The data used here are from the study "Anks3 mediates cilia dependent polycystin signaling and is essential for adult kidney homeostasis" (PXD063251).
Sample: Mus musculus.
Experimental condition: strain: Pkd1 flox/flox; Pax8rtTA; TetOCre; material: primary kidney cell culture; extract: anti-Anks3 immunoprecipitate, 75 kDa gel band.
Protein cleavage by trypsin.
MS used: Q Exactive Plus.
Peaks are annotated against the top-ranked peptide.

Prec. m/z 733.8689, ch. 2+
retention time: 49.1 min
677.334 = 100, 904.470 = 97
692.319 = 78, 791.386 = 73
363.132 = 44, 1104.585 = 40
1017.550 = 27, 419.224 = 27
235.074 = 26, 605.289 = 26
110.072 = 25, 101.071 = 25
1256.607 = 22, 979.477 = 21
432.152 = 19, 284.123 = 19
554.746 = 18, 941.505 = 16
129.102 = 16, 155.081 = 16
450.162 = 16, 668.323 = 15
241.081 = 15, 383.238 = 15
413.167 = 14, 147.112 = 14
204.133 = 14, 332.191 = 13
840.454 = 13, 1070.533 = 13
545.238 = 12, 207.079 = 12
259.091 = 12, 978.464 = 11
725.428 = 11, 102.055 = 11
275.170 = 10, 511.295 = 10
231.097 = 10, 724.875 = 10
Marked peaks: 147.11 y1, 204.13 y2, 275.17 y3, 332.19 y4, 419.22 y5, 605.29 y7, 692.32 y8, 791.39 y9, 904.47 y10, 1017.55 y11, 1104.59 y12, 235.07 b2, 363.13 b3, 450.16 b4, 129.10 y1-H2O, 432.15 b4-H2O, 545.24 b5-H2O, 1256.61 b14-CH4SO, 207.08 a2, 101.07 Imm-Q, 102.06 Imm-E
Putative IDs:
1. M(ox)SQSIIVSGESGAGK (prob. 90%)
Formula: C59H103N17O24S
Theoretical neutral mass: 1465.7083 Da
Matched intensity: 63%
Bonds covered: 12 of 14
Measured neutral mass: 1465.723 Da